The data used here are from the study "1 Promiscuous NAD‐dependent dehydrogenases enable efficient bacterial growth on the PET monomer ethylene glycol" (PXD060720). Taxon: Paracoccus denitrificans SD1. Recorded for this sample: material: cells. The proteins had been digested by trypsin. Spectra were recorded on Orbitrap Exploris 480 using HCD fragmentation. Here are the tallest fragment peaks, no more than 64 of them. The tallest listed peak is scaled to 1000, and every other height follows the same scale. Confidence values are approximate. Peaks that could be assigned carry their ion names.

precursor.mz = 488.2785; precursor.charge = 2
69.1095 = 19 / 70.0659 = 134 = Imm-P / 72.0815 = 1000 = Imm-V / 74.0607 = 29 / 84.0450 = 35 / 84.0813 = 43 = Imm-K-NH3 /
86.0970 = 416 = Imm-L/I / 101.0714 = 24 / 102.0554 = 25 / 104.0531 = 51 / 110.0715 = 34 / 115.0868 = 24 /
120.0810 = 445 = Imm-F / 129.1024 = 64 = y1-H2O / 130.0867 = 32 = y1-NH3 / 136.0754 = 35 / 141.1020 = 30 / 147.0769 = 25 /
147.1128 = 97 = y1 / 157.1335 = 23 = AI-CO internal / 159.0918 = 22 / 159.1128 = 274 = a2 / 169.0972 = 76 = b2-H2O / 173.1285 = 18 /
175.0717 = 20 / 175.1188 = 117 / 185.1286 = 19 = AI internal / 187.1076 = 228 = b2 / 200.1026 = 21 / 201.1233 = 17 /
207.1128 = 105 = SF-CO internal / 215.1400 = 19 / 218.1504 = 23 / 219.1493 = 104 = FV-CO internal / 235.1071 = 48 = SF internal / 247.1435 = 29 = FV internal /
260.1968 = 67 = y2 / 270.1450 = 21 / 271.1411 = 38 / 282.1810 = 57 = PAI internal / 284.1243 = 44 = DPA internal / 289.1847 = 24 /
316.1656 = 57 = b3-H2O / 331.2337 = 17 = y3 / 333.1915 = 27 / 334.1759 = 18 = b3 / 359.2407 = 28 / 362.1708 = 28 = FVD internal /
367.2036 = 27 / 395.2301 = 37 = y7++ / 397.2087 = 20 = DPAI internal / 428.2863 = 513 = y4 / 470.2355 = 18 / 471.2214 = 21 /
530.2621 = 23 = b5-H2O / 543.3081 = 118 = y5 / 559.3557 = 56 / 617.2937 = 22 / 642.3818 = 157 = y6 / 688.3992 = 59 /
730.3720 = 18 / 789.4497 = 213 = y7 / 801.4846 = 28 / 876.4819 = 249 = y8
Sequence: VSFVDPAIK (near certain)
Calculated monoisotopic mass: 974.5437 Da | Precursor error: -1.3 ppm | Explained intensity: 83% | Backbone bonds with an ion: 8 of 8 | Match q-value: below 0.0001 | Protein: Uncharacterized protein (Pden_3128, A1B6R5) | Protein's organism: Paracoccus denitrificans | Stretches of unproven order: none
Looks chimeric with: SSLESLALR [z=2] - 175.0717 b2; 175.1188 y1; 359.2407 y3; 559.3557 y5; 688.3992 y6; 801.4846 y7